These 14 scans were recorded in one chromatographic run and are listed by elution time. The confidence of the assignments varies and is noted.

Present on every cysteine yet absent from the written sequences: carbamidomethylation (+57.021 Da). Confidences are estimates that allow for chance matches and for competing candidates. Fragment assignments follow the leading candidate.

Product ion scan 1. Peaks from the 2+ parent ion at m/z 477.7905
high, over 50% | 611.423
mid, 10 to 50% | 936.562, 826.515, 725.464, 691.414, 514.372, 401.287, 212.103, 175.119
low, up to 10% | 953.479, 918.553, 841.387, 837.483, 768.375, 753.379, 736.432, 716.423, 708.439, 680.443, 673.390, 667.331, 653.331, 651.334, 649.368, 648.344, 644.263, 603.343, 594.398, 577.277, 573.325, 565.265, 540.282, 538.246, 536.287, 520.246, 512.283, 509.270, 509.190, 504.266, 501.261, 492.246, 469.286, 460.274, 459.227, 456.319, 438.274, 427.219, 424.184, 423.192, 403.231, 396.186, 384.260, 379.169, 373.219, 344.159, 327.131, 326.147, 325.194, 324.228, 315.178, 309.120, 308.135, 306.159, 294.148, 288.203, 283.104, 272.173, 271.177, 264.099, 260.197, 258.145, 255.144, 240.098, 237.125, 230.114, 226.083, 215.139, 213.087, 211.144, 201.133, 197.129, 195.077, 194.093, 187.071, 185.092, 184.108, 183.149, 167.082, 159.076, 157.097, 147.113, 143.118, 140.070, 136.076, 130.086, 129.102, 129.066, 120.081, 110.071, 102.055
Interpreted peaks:
y1	175.12
y2	288.20
y3	401.29
y4	514.37
y5	611.42
y6	725.46
y7	826.52
b2	230.11
b3	344.16
y2-NH3	271.18
y3-NH3	384.26
y5-NH3	594.40
y6-NH3	708.44
b2-H2O	212.10
b2-NH3	213.09
b3-H2O	326.15
b3-NH3	327.13
b4-NH3	424.18
b5-H2O	536.29
b6-H2O	649.37
int(PI-CO)	183.15
int(PI)	211.14
int(PIL)	324.23
int(NPIL)	438.27
Rank 1: QTNPILIR, probability 0.99

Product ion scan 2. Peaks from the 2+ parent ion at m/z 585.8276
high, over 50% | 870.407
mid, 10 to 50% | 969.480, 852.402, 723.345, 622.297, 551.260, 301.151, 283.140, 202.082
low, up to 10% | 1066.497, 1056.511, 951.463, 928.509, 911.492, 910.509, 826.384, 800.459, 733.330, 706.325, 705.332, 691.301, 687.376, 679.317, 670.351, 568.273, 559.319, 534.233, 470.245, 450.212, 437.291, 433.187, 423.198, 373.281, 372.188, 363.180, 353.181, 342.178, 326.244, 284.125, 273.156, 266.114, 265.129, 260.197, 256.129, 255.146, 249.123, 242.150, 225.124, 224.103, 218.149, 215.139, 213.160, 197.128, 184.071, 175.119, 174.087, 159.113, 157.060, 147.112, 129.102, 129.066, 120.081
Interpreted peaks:
y1	147.11
y2	218.15
y5	559.32
y6	687.38
y7	800.46
y1-H2O	129.10
y6-NH3	670.35
y8-NH3	911.49
b2-H2O	225.12
b3-H2O	353.18
a2	215.14
Rank 1: ELQLQNNLAK, probability 0.90

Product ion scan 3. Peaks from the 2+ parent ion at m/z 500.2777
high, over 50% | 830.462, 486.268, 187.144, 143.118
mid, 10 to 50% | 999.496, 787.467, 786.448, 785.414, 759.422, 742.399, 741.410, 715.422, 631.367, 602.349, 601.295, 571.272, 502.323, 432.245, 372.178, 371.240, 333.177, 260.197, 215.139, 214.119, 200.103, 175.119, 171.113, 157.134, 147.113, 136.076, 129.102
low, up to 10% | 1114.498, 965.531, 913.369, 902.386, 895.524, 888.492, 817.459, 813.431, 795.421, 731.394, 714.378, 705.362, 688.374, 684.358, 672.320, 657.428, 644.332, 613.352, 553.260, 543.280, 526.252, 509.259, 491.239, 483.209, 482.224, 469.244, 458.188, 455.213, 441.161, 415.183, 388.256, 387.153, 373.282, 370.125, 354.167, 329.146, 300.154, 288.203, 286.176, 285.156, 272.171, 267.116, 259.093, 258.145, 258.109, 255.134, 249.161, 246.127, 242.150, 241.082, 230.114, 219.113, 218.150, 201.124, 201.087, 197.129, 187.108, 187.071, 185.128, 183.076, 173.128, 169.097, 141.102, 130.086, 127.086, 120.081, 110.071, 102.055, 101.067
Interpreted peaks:
y1	175.12
y4	486.27
y5	601.30
y6	714.38
y7	785.41
b2	215.14
b3	286.18
y4-NH3	469.24
b2-H2O	197.13
a2	187.14
int(ALD)	300.15
Rank 1: TIALDPVDR, probability 0.99

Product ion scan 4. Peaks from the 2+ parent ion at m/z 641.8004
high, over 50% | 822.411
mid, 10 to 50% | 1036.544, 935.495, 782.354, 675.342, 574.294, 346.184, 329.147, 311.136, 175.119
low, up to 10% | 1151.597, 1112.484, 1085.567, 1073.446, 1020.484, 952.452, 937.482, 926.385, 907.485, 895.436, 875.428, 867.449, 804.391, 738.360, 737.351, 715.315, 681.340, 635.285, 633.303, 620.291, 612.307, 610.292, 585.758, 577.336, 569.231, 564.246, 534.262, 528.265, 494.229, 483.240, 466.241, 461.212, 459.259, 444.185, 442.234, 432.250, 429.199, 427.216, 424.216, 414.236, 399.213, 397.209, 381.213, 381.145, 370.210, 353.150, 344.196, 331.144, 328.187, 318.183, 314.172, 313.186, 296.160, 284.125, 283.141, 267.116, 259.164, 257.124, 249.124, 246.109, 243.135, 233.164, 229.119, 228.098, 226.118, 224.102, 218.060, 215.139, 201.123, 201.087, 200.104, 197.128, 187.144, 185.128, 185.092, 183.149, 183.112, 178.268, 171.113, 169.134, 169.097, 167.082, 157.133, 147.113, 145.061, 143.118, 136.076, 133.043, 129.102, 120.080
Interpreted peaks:
y1	147.11
y4	564.25
y5	635.29
y6	782.35
y7	895.44
y8	952.45
y9	1112.48
b2	171.11
b3	331.14
y1-H2O	129.10
b5-H2O	483.24
a2	143.12
imm. F	120.08
imm. C(cam)	133.04
Rank 1: GICGLFACQEK, probability 0.90
Looks chimeric with: SGTTIFTIDGNR (2+, m/z 641.33): b2 145.06, y1 175.12, b3 246.11, y3 346.18, y4 461.21, y5 574.29, y6 675.34, y7 822.41, y8 935.50, y9 1036.54

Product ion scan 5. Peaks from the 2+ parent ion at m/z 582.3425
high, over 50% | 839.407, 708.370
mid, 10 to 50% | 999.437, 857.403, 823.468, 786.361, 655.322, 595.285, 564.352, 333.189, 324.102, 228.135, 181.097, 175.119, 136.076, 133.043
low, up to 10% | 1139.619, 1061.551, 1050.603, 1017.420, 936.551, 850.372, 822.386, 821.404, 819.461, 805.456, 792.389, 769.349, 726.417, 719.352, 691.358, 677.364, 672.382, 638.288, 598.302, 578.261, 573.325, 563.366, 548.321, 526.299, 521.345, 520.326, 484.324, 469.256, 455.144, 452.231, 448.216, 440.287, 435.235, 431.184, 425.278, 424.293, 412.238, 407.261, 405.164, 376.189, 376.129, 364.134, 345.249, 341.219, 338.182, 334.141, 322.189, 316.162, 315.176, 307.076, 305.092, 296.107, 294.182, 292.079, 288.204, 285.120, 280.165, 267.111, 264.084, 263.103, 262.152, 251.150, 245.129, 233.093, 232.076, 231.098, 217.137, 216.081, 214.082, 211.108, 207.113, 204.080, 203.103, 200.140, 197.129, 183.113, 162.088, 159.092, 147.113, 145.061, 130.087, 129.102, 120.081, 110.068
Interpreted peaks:
y1	147.11
y4	526.30
y6	726.42
y7	823.47
y7 2+	412.24
y8	936.55
y9	1050.60
b2	228.14
b3	341.22
y1-H2O	129.10
y1-NH3	130.09
y7-H2O	805.46
b2-NH3	211.11
a2	200.14
Rank 1: LNLPSLHLEK, probability 0.90
Looks chimeric with: YCMIFDASR (2+, m/z 581.75): y1 175.12, y2 262.15, b2 324.10, y3 333.19, y4 448.22, b3 455.14, y5 595.29, y6 708.37, y7 839.41, y8 999.44

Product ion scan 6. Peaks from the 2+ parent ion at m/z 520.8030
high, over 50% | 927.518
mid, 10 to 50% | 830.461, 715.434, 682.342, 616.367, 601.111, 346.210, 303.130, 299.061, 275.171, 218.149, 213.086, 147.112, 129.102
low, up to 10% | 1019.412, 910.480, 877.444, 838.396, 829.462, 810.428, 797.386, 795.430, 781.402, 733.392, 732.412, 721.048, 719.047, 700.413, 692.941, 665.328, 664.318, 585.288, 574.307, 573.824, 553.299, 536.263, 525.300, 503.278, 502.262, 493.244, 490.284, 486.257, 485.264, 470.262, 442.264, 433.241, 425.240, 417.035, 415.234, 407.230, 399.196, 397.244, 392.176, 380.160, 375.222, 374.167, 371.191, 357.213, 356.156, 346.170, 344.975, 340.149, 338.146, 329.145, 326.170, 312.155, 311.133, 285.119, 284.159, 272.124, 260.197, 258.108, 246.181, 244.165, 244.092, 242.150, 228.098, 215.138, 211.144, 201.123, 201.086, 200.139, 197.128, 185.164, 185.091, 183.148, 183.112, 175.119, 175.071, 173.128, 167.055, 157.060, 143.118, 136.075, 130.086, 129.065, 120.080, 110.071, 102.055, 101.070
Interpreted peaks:
y1	147.11
y2	246.18
y3	375.22
y4	503.28
y5	616.37
y6	715.43
y7	830.46
y8	927.52
b2	211.14
b3	326.17
b4	425.24
b7	795.43
y1-H2O	129.10
y1-NH3	130.09
y3-H2O	357.21
y4-NH3	486.26
y8-NH3	910.48
b4-H2O	407.23
a2	183.15
a4	397.24
int(PD-CO)	185.09
int(PD)	213.09
int(LQ)	242.15
int(QE)	258.11
int(PDV)	312.16
int(LQE)	371.19
int(VLQE)	470.26
int(PDVLQ)	553.30
int(PDVLQE)	682.34
imm. Q	101.07
imm. E	102.06
Rank 1: LPDVLQEVK, probability 0.99

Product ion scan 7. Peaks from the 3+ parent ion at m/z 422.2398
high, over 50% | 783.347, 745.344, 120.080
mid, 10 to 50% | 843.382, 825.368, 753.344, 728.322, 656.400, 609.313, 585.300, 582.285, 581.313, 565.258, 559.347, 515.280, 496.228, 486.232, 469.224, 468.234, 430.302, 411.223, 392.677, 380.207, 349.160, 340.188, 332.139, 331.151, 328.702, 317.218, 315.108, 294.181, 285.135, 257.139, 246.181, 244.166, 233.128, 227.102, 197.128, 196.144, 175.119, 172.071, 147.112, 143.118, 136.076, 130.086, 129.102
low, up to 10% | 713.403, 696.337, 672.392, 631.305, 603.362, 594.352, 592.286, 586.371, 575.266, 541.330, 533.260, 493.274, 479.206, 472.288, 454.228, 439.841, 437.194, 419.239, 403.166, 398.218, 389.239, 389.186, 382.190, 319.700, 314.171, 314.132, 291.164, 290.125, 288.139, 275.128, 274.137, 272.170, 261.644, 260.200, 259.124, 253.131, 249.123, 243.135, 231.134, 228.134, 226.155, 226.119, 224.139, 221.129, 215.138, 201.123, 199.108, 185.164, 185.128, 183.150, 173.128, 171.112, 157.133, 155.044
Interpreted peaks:
y1	147.11
y2	246.18
y3	317.22
y4	430.30
y5	559.35
y6	656.40
y6 2+	328.70
b3	349.16
b4	496.23
b5	609.31
y1-H2O	129.10
y1-NH3	130.09
y5-H2O	541.33
y6-H2O 2+	319.70
b3-H2O	331.15
b3-NH3	332.14
b4-NH3	479.21
b5-NH3	592.29
a4	468.23
int(ELA)	314.17
int(LPE)	340.19
int(PHF)	382.19
int(HFL)	398.22
int(PELA)	411.22
imm. F	120.08
Rank 1: NPHFLPELAVK, probability 0.99

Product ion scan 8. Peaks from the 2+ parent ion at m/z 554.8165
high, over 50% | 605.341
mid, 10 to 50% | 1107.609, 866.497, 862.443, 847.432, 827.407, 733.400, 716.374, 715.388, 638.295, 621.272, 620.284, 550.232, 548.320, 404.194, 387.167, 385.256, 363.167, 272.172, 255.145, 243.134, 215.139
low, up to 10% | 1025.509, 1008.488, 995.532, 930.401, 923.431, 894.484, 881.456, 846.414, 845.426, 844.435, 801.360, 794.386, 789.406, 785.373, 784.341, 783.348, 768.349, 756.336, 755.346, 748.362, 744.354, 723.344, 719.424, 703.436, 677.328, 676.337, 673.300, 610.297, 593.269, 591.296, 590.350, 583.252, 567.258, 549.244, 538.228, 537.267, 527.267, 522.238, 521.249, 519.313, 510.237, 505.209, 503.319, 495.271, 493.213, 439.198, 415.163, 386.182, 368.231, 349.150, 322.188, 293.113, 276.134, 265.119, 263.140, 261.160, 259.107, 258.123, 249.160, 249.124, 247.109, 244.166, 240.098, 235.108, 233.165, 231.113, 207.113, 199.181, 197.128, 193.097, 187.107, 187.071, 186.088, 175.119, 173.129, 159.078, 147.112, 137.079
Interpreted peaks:
y1	147.11
y5	503.32
y6	590.35
y7	703.44
y8	866.50
y9	995.53
b2	243.13
a2	215.14
Rank 1: LEYLSSLGVK, probability 0.90
Looks chimeric with: QFQYAYEQGYLPR (3+, m/z 554.94): y1 175.12, y2 272.17, b2 276.13, y3 385.26, b3 404.19, y4 548.32, b4 567.26, y5 605.34, b5 638.30, y6 733.40, b6 801.36, y7 862.44, b7 930.40, y8 1025.51

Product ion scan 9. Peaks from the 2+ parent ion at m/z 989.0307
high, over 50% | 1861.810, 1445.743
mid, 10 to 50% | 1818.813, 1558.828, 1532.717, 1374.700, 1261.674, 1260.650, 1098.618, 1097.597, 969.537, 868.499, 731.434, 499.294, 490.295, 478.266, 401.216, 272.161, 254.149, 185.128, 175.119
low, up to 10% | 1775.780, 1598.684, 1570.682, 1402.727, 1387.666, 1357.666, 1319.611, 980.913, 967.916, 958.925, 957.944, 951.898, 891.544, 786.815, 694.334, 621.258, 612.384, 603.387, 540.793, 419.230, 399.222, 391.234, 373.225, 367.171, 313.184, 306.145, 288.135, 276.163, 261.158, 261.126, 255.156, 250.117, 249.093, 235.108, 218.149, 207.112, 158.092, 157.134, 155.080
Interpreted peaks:
y1	175.12
y2	276.16
y4	490.30
y5	603.39
y6	731.43
y7	868.50
y8	969.54
y9	1097.60
y10	1260.65
y12	1445.74
y13	1558.83
b2	185.13
b3	272.16
b4	419.23
b12	1374.70
y1-NH3	158.09
y9-NH3 2+	540.79
b3-H2O	254.15
b4-H2O	401.22
b12-NH3	1357.67
a2	157.13
a4	391.23
int(SF-CO)	207.11
int(SF)	235.11
int(FI)	261.16
int(ASF-H2O)	288.14
int(ASF)	306.15
int(QTH)	367.17
Rank 1: LASFIANYQTHQITLTR, probability 0.99

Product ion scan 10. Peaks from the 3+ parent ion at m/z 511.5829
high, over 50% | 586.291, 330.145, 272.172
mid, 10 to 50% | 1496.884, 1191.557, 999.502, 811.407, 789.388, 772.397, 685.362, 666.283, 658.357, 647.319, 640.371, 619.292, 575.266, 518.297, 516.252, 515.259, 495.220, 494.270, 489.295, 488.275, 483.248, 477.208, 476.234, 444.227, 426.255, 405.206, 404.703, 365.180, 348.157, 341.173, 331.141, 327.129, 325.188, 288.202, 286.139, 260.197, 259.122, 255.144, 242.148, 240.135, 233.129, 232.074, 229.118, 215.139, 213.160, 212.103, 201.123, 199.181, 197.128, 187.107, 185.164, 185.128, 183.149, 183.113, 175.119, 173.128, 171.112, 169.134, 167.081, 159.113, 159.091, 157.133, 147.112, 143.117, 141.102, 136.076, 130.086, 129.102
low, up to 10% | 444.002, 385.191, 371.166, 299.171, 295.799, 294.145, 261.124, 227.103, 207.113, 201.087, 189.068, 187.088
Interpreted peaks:
y1	175.12
y2	272.17
y4	515.26
y5	586.29
y6	685.36
y7	772.40
b2	232.07
b3	331.14
b4	444.23
b5	575.27
y2-NH3	255.14
imm. W	159.09
Rank 1: ACVIMWSVANEPR, probability 0.99

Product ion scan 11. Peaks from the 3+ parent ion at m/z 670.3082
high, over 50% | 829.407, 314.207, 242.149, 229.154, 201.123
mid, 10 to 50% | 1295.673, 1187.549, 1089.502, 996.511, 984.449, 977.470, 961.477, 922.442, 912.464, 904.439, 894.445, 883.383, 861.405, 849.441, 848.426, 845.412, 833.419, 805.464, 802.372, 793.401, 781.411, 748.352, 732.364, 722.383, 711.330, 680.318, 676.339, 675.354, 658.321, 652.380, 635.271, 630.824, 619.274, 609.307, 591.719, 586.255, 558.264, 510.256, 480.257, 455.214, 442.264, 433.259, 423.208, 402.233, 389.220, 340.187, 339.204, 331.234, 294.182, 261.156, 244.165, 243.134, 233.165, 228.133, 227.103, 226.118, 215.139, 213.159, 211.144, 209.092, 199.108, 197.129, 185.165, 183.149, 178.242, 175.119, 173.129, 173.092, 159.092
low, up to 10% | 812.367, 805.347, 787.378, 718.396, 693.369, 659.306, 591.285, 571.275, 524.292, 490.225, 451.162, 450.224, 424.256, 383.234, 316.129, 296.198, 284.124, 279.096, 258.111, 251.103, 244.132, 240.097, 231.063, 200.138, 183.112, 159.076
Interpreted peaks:
y2	244.17
y4	490.23
y5	619.27
y6	732.36
y7	829.41
y9	1089.50
b2	261.16
b3	389.22
b7-H2O	805.35
a2	233.17
Rank 1: FLQM[Oxidation]SAEPEMPLEDMPK, probability 0.70; FLQMSAEPEMPLEDM[Oxidation]PK, probability 0.10; FLQMSAEPEM[Oxidation]PLEDMPK, probability 0.05
Same sequence; the site is what is uncertain.

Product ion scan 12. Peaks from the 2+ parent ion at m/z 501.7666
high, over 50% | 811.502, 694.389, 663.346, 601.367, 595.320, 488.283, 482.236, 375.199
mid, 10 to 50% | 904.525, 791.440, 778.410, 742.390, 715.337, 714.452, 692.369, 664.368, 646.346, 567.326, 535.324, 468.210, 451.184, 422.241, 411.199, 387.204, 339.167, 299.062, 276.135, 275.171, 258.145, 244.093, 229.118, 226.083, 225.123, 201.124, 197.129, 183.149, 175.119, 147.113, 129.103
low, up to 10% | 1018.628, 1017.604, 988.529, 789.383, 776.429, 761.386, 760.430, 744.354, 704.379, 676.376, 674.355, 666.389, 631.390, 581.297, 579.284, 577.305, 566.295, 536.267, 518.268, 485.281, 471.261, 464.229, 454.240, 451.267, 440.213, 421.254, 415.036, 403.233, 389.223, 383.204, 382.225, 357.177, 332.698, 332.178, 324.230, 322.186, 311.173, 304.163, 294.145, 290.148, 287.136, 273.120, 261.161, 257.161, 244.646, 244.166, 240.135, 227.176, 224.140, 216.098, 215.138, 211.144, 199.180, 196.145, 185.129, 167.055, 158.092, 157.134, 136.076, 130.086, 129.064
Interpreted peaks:
y1	147.11
y2	275.17
y3	422.24
y4	535.32
y5	664.37
y6	778.41
b2	225.12
b3	339.17
b4	468.21
b5	581.30
y1-H2O	129.10
y1-NH3	130.09
y2-H2O	257.16
y2-NH3	258.15
y6-NH3	761.39
b4-NH3	451.18
a2	197.13
a3	311.17
a4	440.21
int(INE)	357.18
Rank 1: [Gln->pyro-Glu]-QINEIFQK, probability 0.99
Looks chimeric with: SSVHAIVPLLLAER (3+, m/z 502.30): y1 175.12, y2 304.16, y3 375.20, b4 411.20, b5 482.24, y4 488.28, b6 595.32, y5 601.37, b7 694.39, y6 714.45, b8 791.44, y7 811.50, b9 904.53, b10 1017.60

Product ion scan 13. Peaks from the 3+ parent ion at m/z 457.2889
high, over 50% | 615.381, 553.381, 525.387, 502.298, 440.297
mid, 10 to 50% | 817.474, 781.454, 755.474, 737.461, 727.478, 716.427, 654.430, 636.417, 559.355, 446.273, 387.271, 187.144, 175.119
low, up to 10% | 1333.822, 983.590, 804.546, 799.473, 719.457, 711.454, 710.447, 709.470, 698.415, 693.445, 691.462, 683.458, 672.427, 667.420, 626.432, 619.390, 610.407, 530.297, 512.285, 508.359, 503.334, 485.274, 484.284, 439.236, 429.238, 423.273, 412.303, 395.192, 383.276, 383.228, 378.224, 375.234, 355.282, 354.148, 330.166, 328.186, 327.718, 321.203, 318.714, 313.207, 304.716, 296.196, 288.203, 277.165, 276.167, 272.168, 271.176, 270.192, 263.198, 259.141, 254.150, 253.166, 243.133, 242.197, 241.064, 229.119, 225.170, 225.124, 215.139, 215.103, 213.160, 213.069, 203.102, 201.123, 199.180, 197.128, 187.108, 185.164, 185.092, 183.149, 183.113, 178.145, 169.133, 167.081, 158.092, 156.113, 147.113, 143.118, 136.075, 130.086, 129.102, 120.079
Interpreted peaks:
y1	175.12
y2	288.20
y3	387.27
y4	502.30
y5	615.38
y6	716.43
y7	817.47
b2	270.19
b3	383.28
b4	440.30
b5	553.38
b6	654.43
b6 2+	327.72
b7	755.47
b9	983.59
y1-NH3	158.09
y2-NH3	271.18
y4-H2O	484.28
y4-NH3	485.27
y6-H2O	698.42
y7-H2O	799.47
b2-NH3	253.17
b4-NH3	423.27
b6-H2O	636.42
b6-H2O 2+	318.71
b7-H2O	737.46
a2	242.20
a3	355.28
a4	412.30
a5	525.39
a6	626.43
a7	727.48
int(TT-H2O)	185.09
int(VI-CO)	185.16
int(DV-CO)	187.11
int(IT-CO)	187.14
int(IT-H2O)	197.13
int(LD-CO)	201.12
int(TT)	203.10
int(VI)	213.16
int(DV)	215.10
int(IT)	215.14
int(LD)	229.12
int(LDV)	328.19
int(TLD)	330.17
Rank 1: RLIGITTLDVIR, probability 0.99

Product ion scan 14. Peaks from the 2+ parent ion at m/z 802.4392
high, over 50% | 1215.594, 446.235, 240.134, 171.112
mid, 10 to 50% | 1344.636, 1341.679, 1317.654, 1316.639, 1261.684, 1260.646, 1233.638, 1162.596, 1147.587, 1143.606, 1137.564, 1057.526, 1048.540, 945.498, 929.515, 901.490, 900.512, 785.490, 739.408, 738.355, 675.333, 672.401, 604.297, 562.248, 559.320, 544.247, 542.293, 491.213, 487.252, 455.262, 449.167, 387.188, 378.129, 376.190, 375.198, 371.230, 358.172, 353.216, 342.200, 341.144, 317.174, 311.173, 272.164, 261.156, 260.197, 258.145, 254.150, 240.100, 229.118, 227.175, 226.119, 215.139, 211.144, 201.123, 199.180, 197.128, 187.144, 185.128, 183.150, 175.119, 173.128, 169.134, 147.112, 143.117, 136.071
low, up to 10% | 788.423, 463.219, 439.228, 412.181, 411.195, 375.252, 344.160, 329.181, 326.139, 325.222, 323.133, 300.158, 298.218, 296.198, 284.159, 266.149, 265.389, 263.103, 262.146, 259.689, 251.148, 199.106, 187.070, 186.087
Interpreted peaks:
y1	147.11
y2	261.16
y3	375.20
y4	446.24
y5	559.32
y6	672.40
y7	785.49
y8	900.51
y11	1233.64
b2	171.11
b3	258.15
b4	371.23
y3-NH3	358.17
y5-NH3	542.29
b3-H2O	240.13
b4-H2O	353.22
a2	143.12
int(DIL)	342.20
int(DFD)	378.13
int(SLAD)	387.19
int(ADFD)	449.17
int(DFDI)	491.21
Rank 1: GLSLADFDILIANNK, probability 0.99

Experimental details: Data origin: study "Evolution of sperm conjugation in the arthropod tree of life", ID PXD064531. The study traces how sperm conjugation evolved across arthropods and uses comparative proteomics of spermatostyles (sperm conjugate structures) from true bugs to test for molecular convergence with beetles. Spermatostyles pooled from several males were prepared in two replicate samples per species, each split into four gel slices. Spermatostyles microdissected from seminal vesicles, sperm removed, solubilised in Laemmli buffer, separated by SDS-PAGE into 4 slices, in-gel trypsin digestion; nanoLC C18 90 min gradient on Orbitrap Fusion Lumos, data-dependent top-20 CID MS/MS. Sample conditions: organism: Cuerna striata; material: spermatostyles (pooled from several males); extract: SDS-PAGE gel slice, in-gel tryptic digest; fraction: gel slice 2. The protease here was trypsin. Data were collected on Orbitrap Fusion Lumos.